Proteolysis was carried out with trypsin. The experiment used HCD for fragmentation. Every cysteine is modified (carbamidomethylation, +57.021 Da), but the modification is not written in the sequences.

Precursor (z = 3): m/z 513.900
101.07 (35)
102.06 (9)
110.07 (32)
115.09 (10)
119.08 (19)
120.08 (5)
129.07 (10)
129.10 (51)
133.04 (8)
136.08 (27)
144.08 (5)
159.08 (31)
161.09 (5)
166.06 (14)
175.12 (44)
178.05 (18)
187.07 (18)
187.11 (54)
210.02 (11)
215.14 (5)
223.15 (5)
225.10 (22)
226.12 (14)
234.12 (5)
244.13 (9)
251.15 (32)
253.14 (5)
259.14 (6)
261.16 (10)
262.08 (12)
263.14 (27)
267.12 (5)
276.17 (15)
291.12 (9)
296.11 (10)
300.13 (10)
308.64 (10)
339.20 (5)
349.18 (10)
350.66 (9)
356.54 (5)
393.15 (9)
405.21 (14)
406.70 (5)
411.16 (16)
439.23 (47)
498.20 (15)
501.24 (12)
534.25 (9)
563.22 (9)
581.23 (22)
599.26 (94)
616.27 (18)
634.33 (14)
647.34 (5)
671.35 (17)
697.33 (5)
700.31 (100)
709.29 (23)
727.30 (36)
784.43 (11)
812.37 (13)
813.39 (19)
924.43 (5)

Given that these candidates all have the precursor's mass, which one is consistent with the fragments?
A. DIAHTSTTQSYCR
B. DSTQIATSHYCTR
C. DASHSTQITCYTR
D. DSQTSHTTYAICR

C
Per candidate, the matched b and y ions number 1 for A, 4 for B, 12 for C and 1 for D.

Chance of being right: 99%
Peak annotations: 175.12 is y1, 276.17 is y2, 439.23 is y3, 599.26 is y4, 300.13 is y4^2+, 700.31 is y5, 350.66 is y5^2+, 813.39 is y6, 187.07 is b2, 411.16 is b4, 498.20 is b5, 727.30 is b7, 259.14 is y2-NH3, 924.43 is y7-NH3, 393.15 is b4-H2O, 581.23 is b6-H2O, 291.12 is b6-H2O^2+, 709.29 is b7-H2O, 159.08 is a2, 215.14 is internal IT, 225.10 is internal SH, 262.08 is internal TC, 101.07 is Q immonium, 110.07 is H immonium, 133.04 is C(cam) immonium, 136.08 is Y immonium